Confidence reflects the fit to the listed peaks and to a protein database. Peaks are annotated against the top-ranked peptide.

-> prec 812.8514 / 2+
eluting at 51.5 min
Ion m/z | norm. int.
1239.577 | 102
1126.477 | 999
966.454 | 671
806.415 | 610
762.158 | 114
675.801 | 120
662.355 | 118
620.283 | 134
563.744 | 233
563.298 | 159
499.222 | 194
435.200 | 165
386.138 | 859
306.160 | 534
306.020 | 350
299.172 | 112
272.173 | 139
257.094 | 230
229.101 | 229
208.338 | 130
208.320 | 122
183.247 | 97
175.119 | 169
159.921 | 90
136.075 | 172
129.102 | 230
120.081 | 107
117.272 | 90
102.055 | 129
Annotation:
- y1 +R, 175.119
- y2 +M, 306.160
- y3 +E, 435.200
- y4 +K, 563.298
- y5 +V, 662.355
- y7 +GS, 806.415
- y8 +C[Carbamidomethyl], 966.454
- y9 +C[Carbamidomethyl], 1126.477
- y9²⁺, 563.744
- y10 +L, 1239.577
- y10²⁺, 620.283
- b2 +C[Pyro-carbamidomethyl]I, 257.094
- b3 +E, 386.138
- b4 +L, 499.222
- y11-H2O²⁺, 675.801
- a2, 229.101
- imm(E), 102.055
First choice: C[Pyro-carbamidomethyl]IELC[Carbamidomethyl]C[Carbamidomethyl]GSVKEMR
Estimated confidence: more likely than not

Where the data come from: Sample source (organism): Homo sapiens. The sample: run type: fraction series; material: kidney cortex biopsy, pooled; fraction: gel slice 08. Digestion enzyme: trypsin. Note that the instrument was Q Exactive HF.